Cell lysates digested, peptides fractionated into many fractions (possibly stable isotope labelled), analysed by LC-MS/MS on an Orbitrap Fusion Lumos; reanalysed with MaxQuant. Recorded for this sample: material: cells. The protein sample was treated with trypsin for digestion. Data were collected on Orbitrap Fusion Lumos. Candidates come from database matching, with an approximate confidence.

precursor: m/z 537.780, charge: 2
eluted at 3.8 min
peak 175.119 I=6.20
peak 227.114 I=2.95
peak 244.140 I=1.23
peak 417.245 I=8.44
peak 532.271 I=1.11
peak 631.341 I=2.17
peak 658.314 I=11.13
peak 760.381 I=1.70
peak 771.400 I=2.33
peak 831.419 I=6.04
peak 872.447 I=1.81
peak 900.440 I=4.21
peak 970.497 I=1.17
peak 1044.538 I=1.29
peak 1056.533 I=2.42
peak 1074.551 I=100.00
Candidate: SRAEVDLER (0.99)
Theoretical neutral mass: 1073.5465 Da
Backbone bonds with an ion: 7 of 8
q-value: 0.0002
Precursor neutral mass: 1073.545 Da
Ion assignments:
175.119	y_1
227.114	b_2-17
244.140	b_2
417.245	y_3
532.271	y_4
631.341	y_5
658.314	b_6
760.381	y_6
771.400	b_7
831.419	y_7
872.447	a_8
900.440	b_8
970.497	y_8-17
1074.551	precursor